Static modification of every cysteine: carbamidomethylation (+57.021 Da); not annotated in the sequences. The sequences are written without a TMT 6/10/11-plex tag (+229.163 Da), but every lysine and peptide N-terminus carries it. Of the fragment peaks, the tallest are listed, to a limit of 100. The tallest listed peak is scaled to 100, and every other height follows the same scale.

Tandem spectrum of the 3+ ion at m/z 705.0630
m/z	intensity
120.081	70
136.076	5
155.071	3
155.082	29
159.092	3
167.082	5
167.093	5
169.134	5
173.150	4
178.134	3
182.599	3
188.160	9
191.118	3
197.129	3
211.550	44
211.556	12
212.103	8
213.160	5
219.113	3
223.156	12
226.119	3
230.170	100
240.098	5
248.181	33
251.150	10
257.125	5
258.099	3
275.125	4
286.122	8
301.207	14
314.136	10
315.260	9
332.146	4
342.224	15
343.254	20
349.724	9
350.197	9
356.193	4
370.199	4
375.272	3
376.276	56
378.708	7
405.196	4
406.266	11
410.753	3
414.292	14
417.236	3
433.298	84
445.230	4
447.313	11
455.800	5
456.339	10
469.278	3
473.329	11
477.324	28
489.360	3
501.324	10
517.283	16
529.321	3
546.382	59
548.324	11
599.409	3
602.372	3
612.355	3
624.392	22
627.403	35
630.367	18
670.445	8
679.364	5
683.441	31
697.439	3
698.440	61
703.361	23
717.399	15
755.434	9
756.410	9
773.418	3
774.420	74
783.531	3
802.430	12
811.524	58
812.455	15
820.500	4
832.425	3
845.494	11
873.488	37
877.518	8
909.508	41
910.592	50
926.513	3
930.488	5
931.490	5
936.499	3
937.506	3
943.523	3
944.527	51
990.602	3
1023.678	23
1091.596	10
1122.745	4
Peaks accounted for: 376.276 -> y1 +K; 477.324 -> y2 +T; 624.392 -> y3 +F; 755.434 -> y4 +M; 812.455 -> y5 +G; 909.508 -> y6 +P; 301.207 -> b1 +A; 414.292 -> b2 +I; 501.324 -> b3 +S; 630.367 -> b4 +E; 717.399 -> b5 +S; 774.420 -> b6 +G; 873.488 -> b7 +V; 944.527 -> b8 +A; 1091.596 -> b9 +F; 612.355 -> b4-H2O; 756.410 -> b6-H2O; 926.513 -> b8-H2O; 473.329 -> a3; 602.372 -> a4; 845.494 -> a7; 286.122 -> internal PGM; 120.081 -> Imm-F; 230.170 -> intact tag
Proposed peptide: AISESGVAFIPGMFTK
Match confidence: almost certain
Alternative assignments: -
Elemental formula: C92[13C]8H159N19[15N]2O26S | Share of listed intensity explained: 41% | From protein: Carboxylesterase 1F (Ces1f, Q91WU0)
Probable co-eluting peptide: LLGNAIVIVLGHHLGK, charge 3, m/z 704.79; its peaks: 433.298 -> y2; 456.339 -> b2; 546.382 -> y3; 627.403 -> b4; 683.441 -> y4; 698.440 -> b5; 811.524 -> b6; 820.500 -> y5; 877.518 -> y6; 910.592 -> b7; 990.602 -> y7; 1023.678 -> b8; 1122.745 -> b9

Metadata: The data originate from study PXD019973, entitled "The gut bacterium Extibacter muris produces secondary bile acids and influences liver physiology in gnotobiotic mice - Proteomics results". Sampled organism(s): Mus musculus. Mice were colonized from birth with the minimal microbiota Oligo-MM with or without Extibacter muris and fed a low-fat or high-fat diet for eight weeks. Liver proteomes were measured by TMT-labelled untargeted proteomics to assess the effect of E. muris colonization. Conditions of this sample: material: liver. Proteins were digested with trypsin. Spectra were acquired on Q Exactive HF.